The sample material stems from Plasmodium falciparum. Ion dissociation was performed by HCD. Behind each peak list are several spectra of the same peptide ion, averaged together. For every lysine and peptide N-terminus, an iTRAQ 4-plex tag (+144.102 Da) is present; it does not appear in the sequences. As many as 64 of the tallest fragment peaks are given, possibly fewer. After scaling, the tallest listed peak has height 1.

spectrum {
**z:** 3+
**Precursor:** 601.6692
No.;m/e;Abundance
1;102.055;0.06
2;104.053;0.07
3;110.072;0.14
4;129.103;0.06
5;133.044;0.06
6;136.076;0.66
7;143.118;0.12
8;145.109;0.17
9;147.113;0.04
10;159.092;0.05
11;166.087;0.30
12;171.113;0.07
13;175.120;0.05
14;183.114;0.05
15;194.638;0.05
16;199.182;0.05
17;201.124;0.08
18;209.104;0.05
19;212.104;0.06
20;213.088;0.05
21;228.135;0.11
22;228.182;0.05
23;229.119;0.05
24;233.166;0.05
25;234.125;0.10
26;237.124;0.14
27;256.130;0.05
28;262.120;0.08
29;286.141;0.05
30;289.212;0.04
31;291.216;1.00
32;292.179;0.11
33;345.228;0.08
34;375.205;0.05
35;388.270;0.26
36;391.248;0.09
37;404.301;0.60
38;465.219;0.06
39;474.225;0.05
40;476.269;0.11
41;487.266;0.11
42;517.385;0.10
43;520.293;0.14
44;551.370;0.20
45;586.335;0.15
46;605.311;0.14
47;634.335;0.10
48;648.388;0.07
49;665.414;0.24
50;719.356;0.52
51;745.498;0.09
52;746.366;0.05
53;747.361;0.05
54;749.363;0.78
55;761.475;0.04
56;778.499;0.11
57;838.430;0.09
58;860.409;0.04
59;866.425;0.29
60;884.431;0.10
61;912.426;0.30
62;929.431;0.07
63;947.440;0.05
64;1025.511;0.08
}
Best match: FVENDYIINFIK
Match confidence: 99%
PTMs: only the fixed ones
Chemical formula: C81[13C]6H131N17[15N]2O22
Cleavages seen: 11 of 11
Labelled peaks:
y1	291.216
b5	749.363
imm Y	136.076
y2	404.301
b6	912.426
y4	665.414
y3	551.370
tag ion	145.109
b3	520.293
y5	778.499
int. IN	228.135
b1	292.179
int. NF-CO	234.125
b4	634.335
a6	884.431
b2	391.248
b7	1025.511
int. VE-CO	201.124
int. NF	262.120
y4-NH3	648.388
imm E	102.055
int. INF	375.205
int. VE	229.119
y5-NH3	761.475